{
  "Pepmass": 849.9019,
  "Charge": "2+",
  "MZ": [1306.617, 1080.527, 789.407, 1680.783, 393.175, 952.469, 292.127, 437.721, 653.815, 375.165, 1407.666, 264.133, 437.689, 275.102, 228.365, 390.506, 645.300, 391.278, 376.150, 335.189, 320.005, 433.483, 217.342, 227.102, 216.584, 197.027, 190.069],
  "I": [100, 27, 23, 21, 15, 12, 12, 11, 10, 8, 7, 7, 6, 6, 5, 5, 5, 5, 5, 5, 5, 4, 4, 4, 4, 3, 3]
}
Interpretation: QYTPEQYADDLISR [0.90]
Modifications: none
Elemental formula: C74H111N19O27
Monoisotopic mass: 1697.7897 Da
Precursor error: -0.3 ppm
Share of listed intensity explained: 75%
Cleavages seen: 5 of 13
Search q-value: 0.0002
Measured neutral mass: 1697.789 Da
Residues the ladder does not order: Q1-Y2, P4-E5, A8-R14
Ions assigned:
mz,ion
227.102,internal PE
264.133,a2
275.102,b2-NH3
292.127,b2
375.165,b3-H2O
376.150,b3-NH3
393.175,b3
645.300,y11-NH3++
653.815,y11++
789.407,y7
952.469,y8
1080.527,y9
1306.617,y11
1407.666,y12

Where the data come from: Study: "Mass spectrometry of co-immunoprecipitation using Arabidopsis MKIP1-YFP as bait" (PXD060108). The sample comes from Arabidopsis thaliana. Sample details: strain: Col-0; extract: anti-YFP co-immunoprecipitate. Proteolysis: trypsin. The instrument used was Q Exactive. Peaks come from MaxQuant's processed lists, in which most multiply charged fragments are given as 1+.